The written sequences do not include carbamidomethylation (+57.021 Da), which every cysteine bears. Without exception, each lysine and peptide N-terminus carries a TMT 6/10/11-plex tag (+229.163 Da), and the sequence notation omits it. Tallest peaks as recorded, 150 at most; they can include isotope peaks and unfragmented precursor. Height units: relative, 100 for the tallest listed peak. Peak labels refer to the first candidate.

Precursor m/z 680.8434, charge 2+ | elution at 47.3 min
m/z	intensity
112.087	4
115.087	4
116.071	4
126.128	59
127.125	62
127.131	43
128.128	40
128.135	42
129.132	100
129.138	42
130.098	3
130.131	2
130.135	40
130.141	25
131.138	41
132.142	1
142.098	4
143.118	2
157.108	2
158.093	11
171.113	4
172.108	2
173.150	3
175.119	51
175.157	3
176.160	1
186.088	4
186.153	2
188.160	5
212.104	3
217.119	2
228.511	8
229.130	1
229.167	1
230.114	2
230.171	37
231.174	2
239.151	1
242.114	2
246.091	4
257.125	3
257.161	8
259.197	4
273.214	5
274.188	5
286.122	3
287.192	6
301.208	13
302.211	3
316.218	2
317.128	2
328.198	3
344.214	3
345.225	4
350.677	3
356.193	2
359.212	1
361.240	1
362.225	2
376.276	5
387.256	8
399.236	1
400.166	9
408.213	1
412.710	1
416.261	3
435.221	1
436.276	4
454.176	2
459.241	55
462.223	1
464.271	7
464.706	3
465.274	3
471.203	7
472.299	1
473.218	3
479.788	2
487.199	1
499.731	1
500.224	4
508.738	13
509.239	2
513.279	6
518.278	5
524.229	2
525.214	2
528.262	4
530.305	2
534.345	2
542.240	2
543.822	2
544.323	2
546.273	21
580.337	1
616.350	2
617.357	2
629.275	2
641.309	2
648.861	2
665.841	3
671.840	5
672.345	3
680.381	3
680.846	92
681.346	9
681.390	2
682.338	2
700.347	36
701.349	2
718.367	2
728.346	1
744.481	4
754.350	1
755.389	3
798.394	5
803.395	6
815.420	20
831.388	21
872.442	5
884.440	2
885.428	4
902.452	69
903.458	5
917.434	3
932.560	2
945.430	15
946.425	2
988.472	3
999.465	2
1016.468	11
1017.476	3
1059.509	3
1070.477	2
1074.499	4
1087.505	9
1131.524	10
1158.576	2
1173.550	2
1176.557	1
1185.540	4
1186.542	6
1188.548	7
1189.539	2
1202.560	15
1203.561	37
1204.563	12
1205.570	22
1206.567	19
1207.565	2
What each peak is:
175.119: y1
274.188: y2
345.225: y3
416.261: y4
530.305: y5
718.367: y7
815.420: y8
408.213: y8^2
902.452: y9
1074.499: y11
287.192: b1
344.214: b2
459.241: b3
546.273: b4
700.347: b6
831.388: b7
945.430: b8
1016.468: b9
1087.505: b10
157.108: y1-H2O
158.093: y1-NH3
257.161: y2-NH3
328.198: y3-NH3
399.236: y4-NH3
513.279: y5-NH3
798.394: y8-NH3
884.440: y9-H2O
885.428: y9-NH3
999.465: y10-H2O
528.262: b4-H2O
1070.477: b10-NH3
259.197: a1
316.218: a2
518.278: a4
803.395: a7
917.434: a8
988.472: a9
1059.509: a10
671.840: prec-H2O^2
680.846: prec^2
143.118: int(AV-CO)
171.113: int(AV)
186.088: int(NA)
242.114: int(SPG)
246.091: int(MN)
257.125: int(NAA)
286.122: int(PGM)
317.128: int(MNA)
356.193: int(NAAV)
400.166: int(PGMN)
471.203: int(PGMNA)
542.240: int(PGMNAA)
112.087: imm. R-NH3
230.171: tag ion
126.128: reporter ion
127.125: reporter ion
127.131: reporter ion
128.128: reporter ion
128.135: reporter ion
129.132: reporter ion
129.138: reporter ion
130.131: reporter ion
130.135: reporter ion
130.141: reporter ion
131.138: reporter ion
132.142: reporter ion 13C
231.174: tag ion 13C
672.345: prec-H2O^2 13C
681.346: prec^2 13C
701.349: b6 13C
903.458: y9 13C
946.425: b8 13C
1017.476: b9 13C
ID: GGDSPGMNAAVR [99%]
Molecular formula: C52[13C]4H94N17[15N]O19S | Explained intensity: 77% | Bonds covered: 11 of 11 | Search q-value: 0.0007 | From protein: ATP-dependent 6-phosphofructokinase subunit alpha (PFK1, P16861) | Precursor neutral mass: 1359.672 Da | Order not fixed by the main ion series: none

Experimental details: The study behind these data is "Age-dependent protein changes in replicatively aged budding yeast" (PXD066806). The sample analysed here came from Saccharomyces cerevisiae. Experimental condition: strain: BY4743 (diploid); material: isolated nuclei. The peptides come from proteins digested with trypsin. The peptides were measured on Q Exactive.